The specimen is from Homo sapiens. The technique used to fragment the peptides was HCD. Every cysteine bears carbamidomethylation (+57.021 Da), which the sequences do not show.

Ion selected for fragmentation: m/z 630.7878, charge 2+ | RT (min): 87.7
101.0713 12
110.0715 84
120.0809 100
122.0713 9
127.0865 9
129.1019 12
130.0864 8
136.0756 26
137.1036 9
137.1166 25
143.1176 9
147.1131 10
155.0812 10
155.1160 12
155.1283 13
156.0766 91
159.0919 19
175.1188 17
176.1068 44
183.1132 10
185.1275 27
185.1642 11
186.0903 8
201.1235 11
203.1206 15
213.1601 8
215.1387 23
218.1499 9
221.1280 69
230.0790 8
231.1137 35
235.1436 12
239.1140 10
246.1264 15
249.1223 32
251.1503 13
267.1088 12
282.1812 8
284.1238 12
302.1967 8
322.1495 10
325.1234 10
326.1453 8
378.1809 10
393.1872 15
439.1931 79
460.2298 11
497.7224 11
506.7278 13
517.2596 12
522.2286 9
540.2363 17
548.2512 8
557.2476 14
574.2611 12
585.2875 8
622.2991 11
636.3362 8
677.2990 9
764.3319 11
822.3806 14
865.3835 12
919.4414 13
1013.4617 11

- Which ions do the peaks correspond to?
  120.0809: F immonium
156.0766: y1
110.0715: H immonium
439.1931: y4
221.1280: a2
231.1137: b2-H2O
249.1223: b2
540.2363: y5
393.1872: int(HTPG)
557.2476: y10^2
822.3806: b7
919.4414: b8
506.7278: y9^2
267.1088: y2-H2O
284.1238: int(PGE)
865.3835: y8
764.3319: y7
497.7224: y9-H2O^2
378.1809: b3-H2O
239.1140: int(HT)
155.0812: int(PG)
127.0865: int(PG-CO)
677.2990: y6
522.2286: y5-H2O
548.2512: y10-H2O^2
326.1453: int(TSH)

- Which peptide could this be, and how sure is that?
  FTFTSHTPGEH
Confidence: very high
Could also be: none close